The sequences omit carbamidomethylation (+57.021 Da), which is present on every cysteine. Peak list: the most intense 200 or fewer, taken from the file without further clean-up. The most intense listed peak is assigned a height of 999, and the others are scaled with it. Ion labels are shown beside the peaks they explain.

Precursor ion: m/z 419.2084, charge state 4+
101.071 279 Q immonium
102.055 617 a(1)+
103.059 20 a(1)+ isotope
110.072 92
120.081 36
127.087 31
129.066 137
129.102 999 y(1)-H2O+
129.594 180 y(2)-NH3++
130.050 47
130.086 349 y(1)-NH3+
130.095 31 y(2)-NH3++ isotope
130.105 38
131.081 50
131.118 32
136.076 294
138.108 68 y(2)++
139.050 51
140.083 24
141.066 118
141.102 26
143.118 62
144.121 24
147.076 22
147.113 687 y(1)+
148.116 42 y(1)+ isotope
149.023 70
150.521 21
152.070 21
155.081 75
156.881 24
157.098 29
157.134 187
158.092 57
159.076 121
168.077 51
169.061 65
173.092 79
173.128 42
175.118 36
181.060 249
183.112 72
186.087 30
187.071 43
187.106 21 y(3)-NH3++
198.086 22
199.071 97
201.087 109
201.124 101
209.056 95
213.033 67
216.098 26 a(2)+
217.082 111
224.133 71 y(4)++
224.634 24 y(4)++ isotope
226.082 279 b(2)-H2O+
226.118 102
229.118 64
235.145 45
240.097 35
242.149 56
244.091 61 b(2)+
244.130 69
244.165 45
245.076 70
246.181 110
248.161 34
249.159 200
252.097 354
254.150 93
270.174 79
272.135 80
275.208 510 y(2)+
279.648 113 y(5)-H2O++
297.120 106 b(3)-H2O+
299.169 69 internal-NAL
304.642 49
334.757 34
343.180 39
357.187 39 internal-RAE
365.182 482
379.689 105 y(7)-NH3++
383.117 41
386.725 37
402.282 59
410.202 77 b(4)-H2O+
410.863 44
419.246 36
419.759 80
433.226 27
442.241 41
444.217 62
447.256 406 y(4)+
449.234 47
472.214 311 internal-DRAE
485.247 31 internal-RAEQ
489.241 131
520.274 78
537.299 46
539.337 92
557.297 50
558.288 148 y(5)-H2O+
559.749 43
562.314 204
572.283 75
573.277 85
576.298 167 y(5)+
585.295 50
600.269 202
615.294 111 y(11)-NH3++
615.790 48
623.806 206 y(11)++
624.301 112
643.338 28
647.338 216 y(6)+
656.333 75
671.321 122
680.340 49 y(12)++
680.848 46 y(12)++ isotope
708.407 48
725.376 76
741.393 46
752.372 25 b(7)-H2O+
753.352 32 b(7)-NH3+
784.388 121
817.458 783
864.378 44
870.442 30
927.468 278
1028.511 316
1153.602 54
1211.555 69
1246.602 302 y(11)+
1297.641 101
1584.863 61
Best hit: ENALDRAEQAEGDKK
Estimated probability: 0.99
Alternatives: none close
Mods: none | Molecular formula: C67H112N22O28 | Mass error: +1.7 ppm | Cleavages seen: 8 of 14 | Source protein: Tropomyosin alpha-1 chain isoform X18 (tpm1, A0AB32TJD6) | Protein positions: 16-30 | Residues whose order the peaks leave open: E1-N2, D5-Q9, G12-D13

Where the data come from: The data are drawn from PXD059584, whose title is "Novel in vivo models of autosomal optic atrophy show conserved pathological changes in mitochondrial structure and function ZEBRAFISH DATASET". Source organism: Danio rerio. Recorded for this sample: material: larval heads. Proteolytic enzyme: trypsin. Measurements were performed with Q Exactive as the instrument. The software merged each recognised isotope cluster into one peak at charge 1.